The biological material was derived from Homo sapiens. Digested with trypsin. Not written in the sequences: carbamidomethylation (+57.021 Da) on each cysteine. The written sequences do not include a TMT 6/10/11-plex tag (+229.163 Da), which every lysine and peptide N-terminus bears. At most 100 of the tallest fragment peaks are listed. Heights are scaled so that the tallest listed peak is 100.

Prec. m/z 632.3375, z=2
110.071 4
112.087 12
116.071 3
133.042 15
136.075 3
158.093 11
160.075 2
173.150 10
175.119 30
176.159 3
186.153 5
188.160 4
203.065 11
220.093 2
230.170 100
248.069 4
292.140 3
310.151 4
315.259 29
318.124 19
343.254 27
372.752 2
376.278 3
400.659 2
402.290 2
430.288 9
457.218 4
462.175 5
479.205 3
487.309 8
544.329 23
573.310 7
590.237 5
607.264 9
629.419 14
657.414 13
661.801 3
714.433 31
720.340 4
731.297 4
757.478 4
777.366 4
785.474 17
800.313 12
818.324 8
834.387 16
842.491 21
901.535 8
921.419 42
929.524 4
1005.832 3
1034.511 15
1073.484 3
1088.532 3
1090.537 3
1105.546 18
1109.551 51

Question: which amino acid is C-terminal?
That is arginine (R).

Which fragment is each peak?
| m/z | ion |
|---|---|
| 175.12 | y1 |
| 479.21 | y4 |
| 607.26 | y6 |
| 720.34 | y7 |
| 777.37 | y8 |
| 834.39 | y9 |
| 921.42 | y10 |
| 343.25 | b1 |
| 430.29 | b2 |
| 487.31 | b3 |
| 544.33 | b4 |
| 657.41 | b5 |
| 714.43 | b6 |
| 785.47 | b7 |
| 842.49 | b8 |
| 929.52 | b9 |
| 158.09 | y1-NH3 |
| 318.12 | y2-NH3 |
| 462.18 | y4-NH3 |
| 590.24 | y6-NH3 |
| 315.26 | a1 |
| 402.29 | a2 |
| 629.42 | a5 |
| 757.48 | a7 |
| 901.54 | a9 |
| 248.07 | internal SC |
| 112.09 | immonium R-NH3 |
| 133.04 | immonium C(cam) |
| 230.17 | intact tag |

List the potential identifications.
LSGGLGAGSCR - confident

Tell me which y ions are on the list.
y1, y4, y6, y7, y8, y9 and y10.

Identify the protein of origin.
Keratin, type I cytoskeletal 17 (KRT17, Q04695), residues 31 to 41.

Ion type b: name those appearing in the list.
b1, b2, b3, b4, b5, b6, b7, b8 and b9.